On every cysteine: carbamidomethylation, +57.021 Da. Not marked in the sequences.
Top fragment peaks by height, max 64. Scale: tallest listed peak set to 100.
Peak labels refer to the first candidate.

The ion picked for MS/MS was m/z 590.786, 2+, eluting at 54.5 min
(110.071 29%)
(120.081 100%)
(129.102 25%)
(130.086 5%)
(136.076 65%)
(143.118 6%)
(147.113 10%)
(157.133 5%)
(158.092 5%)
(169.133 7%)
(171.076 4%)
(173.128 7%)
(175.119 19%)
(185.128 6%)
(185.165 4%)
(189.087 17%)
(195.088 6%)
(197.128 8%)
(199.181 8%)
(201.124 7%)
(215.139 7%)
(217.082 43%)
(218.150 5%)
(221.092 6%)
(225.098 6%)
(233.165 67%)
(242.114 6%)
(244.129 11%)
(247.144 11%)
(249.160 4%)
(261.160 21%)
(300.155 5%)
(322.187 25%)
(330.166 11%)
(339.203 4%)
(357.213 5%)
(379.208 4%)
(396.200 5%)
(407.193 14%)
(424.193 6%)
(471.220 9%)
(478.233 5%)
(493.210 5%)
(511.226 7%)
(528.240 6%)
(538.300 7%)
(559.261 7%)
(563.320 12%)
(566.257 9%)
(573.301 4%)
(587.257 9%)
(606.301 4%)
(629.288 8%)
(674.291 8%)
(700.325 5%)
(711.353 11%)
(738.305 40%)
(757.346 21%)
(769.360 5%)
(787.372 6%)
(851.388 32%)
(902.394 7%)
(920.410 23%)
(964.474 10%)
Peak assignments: y4 at 471.220, y5 +G at 528.240, y6 +T at 629.288, y7 +A at 700.325, y8 +G at 757.346, y9 +Y at 920.410, b2 +FL at 261.160, y9-H2O at 902.394, a2 at 233.165, int. SL-CO at 173.128, int. GH at 195.088, int. SL at 201.124, int. YG at 221.092, int. HS at 225.098, imm H at 110.071, imm F at 120.081, imm Y at 136.076
Interpretation: FLYGATGHSLD (probable, 95%)
Chemical formula: C54H77N13O17
Theoretical neutral mass: 1179.5560 Da
Matched intensity: 45%
Bond coverage: 6 of 10
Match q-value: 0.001
Residues whose order the peaks leave open: F1-L2, H8-D11

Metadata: Protein digestion was performed with trypsin. Fragmentation by HCD; spectra measured on Orbitrap Exploris 480.